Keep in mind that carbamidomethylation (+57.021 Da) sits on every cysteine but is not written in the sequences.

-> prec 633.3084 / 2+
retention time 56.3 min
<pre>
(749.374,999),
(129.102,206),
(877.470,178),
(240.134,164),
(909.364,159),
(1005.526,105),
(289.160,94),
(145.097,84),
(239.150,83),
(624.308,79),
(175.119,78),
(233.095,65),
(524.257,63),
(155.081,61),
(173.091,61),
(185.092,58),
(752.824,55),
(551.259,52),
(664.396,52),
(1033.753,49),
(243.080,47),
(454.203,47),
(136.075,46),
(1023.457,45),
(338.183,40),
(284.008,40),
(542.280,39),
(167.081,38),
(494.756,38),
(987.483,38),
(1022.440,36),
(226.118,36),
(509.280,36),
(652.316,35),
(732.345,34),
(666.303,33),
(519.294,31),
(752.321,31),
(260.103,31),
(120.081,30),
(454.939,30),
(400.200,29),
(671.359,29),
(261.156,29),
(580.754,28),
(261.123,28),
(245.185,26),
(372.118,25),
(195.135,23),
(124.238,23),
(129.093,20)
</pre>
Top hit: EMQKPQWYR (confident)
Chemical formula: C57H84N16O15S; Explained intensity: 49%; Bonds covered: 7 of 8; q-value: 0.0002; Measured neutral mass: 1264.602 Da; Stretches of unproven order: E1-M2
Matched peaks:
| m/z | ion |
|---|---|
| 136.08 | imm Y |
| 175.12 | y1+ |
| 226.12 | PQ internal |
| 233.10 | a2+ |
| 243.08 | b2-H2O+ |
| 338.18 | y2+ |
| 372.12 | b3-NH3+ |
| 494.76 | y7-NH3++ |
| 524.26 | y3+ |
| 624.31 | p-H2O++ |
| 652.32 | y4+ |
| 732.35 | y5-NH3+ |
| 749.37 | y5+ |
| 877.47 | y6+ |
| 1005.53 | y7+ |

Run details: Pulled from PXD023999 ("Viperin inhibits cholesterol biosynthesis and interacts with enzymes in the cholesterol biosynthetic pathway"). Sample from Homo sapiens. Experimental condition: strain: HEK293T; material: cells; genotype: 3x-FLAG-viperin overexpression; treatment: anti-FLAG pull-down; extract: anti-FLAG immunoprecipitation. Proteins were subjected to digestion with trypsin. Spectra were recorded on Orbitrap Fusion using HCD fragmentation.